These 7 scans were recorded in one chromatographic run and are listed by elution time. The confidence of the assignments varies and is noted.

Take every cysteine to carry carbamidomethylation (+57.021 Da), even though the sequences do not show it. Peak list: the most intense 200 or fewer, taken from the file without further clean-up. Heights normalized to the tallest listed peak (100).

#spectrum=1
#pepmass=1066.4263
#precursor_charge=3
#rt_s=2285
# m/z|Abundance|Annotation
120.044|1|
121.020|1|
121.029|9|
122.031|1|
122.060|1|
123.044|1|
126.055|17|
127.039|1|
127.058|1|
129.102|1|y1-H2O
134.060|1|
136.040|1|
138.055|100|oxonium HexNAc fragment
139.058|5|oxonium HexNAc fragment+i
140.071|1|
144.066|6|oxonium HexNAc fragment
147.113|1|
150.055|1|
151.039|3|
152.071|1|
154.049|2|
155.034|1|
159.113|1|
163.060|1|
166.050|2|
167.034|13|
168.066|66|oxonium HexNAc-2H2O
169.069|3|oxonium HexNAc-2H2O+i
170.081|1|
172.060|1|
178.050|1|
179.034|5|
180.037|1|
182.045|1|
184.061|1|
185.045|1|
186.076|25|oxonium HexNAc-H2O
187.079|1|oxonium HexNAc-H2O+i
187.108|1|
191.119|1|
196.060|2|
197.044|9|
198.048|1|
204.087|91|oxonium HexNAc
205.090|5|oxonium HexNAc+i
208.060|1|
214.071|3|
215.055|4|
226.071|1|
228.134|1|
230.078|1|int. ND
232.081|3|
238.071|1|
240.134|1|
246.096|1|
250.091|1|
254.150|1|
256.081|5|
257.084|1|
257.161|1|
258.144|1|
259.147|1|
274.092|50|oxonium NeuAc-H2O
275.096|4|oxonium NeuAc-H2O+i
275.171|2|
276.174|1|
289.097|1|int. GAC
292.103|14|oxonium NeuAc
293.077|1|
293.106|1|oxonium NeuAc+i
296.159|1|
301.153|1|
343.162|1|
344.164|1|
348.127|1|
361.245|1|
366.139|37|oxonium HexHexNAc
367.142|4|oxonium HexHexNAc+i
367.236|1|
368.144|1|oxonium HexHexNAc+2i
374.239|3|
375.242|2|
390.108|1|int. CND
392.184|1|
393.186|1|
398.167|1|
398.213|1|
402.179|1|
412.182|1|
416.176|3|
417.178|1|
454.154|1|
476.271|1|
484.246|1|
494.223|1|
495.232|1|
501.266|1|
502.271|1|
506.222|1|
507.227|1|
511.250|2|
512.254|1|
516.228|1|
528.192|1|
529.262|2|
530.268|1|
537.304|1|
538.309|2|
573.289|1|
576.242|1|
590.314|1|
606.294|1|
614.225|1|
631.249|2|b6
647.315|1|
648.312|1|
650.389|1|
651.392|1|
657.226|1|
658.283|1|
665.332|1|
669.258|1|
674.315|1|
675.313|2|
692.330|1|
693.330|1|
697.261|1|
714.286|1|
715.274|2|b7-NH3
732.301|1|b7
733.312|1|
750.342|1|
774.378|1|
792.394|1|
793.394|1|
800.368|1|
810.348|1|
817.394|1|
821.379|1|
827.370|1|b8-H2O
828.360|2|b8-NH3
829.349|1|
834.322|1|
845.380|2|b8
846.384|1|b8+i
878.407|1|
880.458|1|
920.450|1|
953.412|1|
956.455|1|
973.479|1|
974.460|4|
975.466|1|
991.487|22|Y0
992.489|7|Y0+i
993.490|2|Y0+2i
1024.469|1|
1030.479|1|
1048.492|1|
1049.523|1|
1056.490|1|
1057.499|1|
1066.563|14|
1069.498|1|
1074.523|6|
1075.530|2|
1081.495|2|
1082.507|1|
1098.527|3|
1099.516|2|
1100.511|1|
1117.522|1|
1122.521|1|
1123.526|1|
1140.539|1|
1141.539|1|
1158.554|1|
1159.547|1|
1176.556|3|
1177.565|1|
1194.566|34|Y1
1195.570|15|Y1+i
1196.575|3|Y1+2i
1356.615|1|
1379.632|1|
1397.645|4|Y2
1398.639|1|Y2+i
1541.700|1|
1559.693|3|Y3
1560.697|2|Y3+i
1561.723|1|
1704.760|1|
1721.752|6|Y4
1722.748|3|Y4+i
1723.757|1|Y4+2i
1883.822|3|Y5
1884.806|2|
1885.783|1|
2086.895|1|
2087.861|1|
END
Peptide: LGACN[Glycan:HexNAc4Hex5NeuAc2]DTLK picked at isotope +1
Conf.: very likely
Theoretical neutral mass: 3195.2529 Da

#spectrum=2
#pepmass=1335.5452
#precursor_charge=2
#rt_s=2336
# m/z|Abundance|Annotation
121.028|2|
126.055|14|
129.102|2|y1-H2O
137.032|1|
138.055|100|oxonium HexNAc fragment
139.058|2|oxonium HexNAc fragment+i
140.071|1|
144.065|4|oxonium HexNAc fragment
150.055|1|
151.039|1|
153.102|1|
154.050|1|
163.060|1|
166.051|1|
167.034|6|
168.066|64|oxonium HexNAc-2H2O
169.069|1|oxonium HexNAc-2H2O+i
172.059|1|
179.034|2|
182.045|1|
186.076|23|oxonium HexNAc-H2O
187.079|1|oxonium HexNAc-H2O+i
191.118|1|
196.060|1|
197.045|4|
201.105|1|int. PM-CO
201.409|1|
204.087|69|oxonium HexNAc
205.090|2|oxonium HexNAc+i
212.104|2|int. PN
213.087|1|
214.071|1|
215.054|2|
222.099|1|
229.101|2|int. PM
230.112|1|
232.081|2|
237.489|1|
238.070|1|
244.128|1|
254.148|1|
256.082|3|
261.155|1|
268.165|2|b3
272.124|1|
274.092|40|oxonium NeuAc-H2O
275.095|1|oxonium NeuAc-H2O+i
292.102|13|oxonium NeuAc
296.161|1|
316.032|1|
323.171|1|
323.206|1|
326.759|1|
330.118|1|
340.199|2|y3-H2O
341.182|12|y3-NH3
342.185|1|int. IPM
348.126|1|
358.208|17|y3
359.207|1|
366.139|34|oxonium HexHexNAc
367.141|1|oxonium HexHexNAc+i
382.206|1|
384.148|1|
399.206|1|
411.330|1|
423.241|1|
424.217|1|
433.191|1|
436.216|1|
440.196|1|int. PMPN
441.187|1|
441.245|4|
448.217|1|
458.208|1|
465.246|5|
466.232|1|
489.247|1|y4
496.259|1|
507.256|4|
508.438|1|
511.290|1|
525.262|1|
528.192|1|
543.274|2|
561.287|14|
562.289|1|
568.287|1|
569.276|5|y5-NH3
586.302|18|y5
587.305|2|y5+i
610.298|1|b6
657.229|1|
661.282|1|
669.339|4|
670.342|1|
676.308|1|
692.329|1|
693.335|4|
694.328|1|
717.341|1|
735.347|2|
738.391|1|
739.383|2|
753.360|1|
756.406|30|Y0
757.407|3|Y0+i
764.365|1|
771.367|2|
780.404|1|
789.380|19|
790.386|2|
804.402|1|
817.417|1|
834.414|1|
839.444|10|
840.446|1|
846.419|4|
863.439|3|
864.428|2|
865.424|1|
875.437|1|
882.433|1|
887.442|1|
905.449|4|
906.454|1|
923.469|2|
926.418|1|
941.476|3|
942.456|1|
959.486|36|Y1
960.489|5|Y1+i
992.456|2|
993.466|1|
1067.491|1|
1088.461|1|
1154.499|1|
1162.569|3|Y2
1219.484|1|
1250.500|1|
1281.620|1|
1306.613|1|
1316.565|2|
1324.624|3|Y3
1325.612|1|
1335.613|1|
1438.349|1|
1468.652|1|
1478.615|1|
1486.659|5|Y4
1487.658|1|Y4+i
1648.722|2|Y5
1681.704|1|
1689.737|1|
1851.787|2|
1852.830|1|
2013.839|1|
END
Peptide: GIPMPN[Glycan:HexNAc4Hex5NeuAc1]K
Conf.: very likely
Theoretical neutral mass: 2669.0770 Da

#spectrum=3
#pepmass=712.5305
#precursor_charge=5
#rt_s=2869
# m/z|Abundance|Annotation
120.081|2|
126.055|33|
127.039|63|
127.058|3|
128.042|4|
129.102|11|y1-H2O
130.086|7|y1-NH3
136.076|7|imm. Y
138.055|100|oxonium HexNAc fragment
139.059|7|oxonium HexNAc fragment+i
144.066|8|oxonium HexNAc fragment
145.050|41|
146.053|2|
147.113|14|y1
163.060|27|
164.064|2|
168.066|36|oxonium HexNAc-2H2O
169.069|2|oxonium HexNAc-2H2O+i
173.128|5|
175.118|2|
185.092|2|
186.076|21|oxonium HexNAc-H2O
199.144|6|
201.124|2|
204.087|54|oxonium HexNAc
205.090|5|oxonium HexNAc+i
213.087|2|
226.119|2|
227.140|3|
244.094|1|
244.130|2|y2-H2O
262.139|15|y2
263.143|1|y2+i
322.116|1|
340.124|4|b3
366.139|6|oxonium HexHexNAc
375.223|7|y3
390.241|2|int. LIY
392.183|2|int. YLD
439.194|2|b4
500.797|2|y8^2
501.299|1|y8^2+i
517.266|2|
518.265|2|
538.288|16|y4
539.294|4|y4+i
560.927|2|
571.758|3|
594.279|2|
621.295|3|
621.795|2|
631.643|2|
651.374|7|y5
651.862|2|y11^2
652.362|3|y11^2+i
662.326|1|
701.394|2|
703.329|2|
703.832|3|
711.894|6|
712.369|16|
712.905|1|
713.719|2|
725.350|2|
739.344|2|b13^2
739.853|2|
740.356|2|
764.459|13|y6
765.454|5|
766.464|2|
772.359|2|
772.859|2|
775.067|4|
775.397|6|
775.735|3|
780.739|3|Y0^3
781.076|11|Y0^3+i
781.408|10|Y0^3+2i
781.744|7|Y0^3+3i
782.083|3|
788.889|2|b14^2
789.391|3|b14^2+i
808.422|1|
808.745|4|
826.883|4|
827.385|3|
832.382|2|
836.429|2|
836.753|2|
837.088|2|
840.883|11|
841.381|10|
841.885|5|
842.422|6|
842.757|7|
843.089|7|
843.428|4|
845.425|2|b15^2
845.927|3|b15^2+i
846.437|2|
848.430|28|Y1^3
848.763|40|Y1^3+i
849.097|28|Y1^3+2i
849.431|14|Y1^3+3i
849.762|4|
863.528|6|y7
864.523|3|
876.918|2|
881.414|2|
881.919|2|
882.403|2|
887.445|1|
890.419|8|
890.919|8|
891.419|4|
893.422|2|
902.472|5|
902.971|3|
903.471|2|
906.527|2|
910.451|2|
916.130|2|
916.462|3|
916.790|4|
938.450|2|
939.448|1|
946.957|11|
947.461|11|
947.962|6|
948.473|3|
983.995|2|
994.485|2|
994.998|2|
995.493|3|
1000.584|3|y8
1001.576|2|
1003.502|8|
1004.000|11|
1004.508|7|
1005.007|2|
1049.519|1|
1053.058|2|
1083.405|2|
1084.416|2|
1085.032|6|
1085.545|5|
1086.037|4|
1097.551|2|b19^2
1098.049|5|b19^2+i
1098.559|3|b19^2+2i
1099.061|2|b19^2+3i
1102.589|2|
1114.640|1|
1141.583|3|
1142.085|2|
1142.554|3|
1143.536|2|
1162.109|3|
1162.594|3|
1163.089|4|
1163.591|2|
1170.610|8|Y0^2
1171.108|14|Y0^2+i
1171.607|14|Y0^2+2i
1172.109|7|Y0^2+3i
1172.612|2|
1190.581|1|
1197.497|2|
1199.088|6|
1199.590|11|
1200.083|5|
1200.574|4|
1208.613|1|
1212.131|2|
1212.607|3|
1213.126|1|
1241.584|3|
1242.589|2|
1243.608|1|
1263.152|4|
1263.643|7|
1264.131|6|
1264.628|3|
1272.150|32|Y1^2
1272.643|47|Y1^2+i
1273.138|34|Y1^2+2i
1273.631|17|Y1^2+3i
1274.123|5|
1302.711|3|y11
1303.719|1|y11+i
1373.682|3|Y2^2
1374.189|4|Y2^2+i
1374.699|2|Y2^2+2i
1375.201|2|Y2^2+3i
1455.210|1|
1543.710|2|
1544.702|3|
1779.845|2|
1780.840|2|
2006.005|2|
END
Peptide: SDHVN[Glycan:HexNAc2Hex5]RTEVSTNHVLIYLDK picked at isotope +2
Conf.: very likely
Theoretical neutral mass: 3555.6098 Da

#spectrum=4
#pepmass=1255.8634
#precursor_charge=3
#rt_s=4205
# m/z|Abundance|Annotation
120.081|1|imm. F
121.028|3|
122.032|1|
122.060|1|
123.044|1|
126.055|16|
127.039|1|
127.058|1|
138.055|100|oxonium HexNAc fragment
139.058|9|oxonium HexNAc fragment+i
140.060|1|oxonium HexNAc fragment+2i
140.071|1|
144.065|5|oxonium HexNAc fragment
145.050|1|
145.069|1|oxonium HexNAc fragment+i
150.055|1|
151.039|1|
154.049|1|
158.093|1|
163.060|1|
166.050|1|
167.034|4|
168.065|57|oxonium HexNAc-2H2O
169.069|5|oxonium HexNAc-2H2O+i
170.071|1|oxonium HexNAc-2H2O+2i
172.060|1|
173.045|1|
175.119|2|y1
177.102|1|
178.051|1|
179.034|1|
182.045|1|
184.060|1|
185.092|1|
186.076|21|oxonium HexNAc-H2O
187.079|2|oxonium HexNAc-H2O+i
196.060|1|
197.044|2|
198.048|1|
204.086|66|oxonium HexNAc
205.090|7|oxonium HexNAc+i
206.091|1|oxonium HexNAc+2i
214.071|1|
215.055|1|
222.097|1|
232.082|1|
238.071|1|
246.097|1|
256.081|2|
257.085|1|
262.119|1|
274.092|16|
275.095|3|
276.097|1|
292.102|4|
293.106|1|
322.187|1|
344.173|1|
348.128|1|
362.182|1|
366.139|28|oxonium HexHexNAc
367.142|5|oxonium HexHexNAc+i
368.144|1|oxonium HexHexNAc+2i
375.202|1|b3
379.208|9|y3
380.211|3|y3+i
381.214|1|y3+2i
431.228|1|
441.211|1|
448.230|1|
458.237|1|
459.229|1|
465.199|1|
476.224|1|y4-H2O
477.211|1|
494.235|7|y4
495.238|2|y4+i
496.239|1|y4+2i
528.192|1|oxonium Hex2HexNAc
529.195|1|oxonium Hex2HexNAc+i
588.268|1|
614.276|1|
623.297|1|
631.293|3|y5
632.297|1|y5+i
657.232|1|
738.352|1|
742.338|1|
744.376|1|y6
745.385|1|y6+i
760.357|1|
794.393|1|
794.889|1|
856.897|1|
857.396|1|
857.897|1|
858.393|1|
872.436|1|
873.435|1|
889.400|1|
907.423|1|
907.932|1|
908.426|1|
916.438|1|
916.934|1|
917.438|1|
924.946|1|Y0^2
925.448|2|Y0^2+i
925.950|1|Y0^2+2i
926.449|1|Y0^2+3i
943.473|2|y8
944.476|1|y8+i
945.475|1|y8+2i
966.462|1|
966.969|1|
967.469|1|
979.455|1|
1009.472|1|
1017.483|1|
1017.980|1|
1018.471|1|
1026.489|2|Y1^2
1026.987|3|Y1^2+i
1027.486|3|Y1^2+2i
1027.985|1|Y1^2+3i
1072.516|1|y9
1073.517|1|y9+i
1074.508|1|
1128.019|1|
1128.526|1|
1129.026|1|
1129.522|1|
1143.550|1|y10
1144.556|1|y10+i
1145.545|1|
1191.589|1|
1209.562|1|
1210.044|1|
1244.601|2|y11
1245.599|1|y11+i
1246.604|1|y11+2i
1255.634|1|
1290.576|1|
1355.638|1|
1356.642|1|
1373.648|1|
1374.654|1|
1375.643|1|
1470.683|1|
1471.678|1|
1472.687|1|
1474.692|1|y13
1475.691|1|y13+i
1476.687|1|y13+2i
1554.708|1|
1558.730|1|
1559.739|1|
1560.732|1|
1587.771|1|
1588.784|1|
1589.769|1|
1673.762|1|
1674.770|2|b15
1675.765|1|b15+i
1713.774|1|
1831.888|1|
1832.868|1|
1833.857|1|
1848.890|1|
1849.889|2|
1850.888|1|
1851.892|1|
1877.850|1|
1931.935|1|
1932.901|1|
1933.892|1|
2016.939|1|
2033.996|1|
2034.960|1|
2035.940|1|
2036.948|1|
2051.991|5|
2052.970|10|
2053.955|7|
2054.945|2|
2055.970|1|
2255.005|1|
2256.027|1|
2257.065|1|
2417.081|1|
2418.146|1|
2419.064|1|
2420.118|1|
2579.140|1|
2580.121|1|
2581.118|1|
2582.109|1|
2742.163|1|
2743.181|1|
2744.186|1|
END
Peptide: FNLTETAEAQIHDGFR carrying about 1915 Da of N-glycan of unsettled composition, taking the precursor as the M+2 isotope peak
Conf.: very likely

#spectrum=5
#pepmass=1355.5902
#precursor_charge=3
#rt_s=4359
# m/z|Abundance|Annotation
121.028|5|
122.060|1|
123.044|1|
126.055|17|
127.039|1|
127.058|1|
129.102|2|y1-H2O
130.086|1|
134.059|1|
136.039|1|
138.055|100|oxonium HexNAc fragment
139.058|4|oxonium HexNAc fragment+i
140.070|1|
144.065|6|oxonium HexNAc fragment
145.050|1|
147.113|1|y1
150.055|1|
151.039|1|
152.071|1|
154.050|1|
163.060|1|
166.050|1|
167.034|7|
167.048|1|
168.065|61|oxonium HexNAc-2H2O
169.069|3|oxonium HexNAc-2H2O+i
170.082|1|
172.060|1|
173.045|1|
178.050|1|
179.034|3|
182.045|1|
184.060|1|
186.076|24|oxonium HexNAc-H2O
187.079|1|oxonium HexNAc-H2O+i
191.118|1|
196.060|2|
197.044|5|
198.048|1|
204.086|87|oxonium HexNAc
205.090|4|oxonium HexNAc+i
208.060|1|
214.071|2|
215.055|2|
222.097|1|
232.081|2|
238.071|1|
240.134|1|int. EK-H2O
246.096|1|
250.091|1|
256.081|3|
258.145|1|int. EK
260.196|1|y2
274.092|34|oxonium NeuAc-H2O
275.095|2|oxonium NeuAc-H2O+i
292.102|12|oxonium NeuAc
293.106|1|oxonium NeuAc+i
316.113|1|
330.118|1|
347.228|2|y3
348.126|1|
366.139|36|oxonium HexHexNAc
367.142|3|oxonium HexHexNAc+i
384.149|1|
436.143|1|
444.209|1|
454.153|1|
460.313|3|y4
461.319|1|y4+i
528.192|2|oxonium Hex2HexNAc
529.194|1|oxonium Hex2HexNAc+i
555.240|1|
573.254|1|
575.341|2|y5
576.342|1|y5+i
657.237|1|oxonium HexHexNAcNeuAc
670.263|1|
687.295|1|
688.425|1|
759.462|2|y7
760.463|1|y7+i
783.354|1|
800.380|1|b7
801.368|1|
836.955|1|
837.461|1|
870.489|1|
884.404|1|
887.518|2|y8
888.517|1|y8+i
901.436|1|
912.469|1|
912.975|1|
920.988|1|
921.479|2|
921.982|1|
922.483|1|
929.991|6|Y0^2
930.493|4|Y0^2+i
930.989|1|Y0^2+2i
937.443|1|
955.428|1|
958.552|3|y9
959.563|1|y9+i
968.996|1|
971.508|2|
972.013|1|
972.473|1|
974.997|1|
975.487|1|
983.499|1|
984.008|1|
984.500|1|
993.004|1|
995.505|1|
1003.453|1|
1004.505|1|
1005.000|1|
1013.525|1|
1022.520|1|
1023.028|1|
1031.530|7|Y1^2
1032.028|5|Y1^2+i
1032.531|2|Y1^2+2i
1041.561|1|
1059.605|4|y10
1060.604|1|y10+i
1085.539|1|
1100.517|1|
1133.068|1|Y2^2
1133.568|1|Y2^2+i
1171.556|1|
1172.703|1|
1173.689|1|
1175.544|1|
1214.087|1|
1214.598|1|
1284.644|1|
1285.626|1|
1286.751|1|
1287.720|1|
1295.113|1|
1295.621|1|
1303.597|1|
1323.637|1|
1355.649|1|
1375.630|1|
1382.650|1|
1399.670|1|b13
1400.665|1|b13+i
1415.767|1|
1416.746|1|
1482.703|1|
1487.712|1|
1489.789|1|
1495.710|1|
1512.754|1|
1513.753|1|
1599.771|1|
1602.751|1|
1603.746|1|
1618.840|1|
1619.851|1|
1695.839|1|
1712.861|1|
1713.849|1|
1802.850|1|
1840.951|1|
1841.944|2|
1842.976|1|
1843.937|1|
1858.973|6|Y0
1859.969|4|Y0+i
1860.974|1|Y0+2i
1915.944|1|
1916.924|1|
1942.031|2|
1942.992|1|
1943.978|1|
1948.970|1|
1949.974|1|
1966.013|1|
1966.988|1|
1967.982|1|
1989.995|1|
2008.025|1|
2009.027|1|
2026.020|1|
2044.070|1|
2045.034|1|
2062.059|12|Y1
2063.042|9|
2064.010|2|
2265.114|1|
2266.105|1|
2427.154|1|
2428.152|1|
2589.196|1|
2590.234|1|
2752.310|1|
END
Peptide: GEEKEN[Glycan:HexNAc4Hex5NeuAc2]LTAQALDLSLK picked at isotope +1
Conf.: very likely
Theoretical neutral mass: 4062.7408 Da

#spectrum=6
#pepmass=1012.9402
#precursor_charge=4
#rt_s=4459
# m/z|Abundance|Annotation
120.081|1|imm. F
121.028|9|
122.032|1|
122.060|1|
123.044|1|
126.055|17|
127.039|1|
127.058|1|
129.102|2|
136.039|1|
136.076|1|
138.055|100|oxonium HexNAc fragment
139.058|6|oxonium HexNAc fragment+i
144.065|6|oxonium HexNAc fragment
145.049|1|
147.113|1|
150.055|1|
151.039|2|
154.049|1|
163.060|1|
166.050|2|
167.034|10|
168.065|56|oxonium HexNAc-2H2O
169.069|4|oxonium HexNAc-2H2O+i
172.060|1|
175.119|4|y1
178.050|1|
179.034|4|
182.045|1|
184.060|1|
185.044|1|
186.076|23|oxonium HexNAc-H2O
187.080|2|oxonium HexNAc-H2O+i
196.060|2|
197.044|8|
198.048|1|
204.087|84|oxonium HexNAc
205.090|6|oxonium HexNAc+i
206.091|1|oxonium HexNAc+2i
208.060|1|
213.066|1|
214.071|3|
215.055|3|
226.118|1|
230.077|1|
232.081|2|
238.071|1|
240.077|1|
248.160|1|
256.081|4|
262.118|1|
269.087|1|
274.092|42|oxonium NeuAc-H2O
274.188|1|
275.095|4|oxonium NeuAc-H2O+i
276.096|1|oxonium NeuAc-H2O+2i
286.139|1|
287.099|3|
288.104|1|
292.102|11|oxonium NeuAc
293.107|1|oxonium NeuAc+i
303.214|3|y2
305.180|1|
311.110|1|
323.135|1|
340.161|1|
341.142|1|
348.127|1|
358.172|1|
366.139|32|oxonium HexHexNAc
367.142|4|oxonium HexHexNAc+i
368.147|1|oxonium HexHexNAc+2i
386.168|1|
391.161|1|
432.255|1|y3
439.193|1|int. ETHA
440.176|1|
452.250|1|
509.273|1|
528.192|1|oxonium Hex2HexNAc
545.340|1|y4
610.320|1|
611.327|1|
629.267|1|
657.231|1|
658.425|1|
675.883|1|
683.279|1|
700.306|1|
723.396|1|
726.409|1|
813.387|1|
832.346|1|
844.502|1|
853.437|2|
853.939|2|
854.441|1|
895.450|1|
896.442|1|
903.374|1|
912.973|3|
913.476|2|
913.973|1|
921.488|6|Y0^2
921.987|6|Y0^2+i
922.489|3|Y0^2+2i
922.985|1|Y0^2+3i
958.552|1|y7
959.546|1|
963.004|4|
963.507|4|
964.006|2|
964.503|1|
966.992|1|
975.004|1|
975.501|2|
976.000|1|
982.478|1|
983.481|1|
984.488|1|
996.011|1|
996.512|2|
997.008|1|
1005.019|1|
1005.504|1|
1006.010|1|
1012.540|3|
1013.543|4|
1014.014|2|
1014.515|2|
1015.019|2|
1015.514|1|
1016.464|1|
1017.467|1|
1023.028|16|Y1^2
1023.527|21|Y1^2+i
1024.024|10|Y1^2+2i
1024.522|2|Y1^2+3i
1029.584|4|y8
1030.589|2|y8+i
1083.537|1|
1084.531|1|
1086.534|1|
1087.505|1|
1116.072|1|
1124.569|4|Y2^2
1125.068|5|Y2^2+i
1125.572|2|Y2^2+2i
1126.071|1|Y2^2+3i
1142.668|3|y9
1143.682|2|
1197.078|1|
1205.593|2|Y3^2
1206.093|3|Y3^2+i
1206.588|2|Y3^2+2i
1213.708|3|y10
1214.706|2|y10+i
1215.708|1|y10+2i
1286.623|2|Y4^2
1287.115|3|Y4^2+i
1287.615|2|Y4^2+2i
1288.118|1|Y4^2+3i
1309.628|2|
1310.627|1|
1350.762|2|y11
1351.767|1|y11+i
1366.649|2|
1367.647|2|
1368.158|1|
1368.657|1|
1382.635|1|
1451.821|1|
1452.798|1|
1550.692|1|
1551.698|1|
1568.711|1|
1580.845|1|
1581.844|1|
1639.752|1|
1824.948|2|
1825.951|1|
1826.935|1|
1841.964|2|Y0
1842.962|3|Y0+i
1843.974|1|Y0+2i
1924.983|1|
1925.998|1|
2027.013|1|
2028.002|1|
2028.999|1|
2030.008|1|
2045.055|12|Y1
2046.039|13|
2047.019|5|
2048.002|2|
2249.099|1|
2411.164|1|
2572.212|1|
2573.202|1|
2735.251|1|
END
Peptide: FN[Glycan:HexNAc4Hex5NeuAc2]ETHAIANWLLEKR picked at isotope +2
Conf.: very likely
Theoretical neutral mass: 4045.7309 Da

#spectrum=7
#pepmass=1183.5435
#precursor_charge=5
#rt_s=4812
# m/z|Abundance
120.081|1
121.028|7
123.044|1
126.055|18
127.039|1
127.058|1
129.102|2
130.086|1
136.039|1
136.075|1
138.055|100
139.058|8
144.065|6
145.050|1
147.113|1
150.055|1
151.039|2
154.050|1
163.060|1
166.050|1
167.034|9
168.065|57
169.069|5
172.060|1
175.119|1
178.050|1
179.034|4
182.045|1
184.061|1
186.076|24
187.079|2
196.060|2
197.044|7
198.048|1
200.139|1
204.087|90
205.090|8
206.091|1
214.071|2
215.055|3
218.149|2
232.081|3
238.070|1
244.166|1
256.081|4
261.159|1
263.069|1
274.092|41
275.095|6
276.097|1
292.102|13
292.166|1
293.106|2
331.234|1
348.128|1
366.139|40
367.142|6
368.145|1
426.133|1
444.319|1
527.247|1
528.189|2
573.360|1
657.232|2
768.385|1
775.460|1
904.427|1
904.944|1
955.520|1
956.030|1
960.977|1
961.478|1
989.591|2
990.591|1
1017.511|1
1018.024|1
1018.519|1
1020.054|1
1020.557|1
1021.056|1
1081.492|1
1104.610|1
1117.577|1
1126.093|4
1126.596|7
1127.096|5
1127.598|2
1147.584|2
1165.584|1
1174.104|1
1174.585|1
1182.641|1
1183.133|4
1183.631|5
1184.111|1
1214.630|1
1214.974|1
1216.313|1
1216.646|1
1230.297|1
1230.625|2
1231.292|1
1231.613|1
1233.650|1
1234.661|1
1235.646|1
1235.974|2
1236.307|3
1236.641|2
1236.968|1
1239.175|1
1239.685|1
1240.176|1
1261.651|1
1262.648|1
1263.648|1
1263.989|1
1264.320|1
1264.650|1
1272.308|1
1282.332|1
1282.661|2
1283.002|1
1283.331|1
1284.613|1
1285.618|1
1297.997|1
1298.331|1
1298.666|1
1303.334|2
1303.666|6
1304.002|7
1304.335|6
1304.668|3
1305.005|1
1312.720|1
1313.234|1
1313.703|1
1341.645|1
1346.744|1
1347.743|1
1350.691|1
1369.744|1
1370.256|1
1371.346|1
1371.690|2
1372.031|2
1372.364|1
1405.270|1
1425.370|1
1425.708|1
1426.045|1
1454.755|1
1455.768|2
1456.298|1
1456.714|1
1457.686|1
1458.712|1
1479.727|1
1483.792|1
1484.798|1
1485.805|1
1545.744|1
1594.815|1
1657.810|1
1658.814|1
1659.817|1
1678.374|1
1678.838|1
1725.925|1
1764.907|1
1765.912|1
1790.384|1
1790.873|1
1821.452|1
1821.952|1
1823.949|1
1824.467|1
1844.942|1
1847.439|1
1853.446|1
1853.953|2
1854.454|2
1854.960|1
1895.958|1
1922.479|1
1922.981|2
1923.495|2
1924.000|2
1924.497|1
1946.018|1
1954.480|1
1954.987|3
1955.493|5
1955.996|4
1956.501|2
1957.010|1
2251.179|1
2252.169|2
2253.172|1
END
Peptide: unidentified

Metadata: Peptides were produced with trypsin as the protease. Instrument for these spectra: Q Exactive.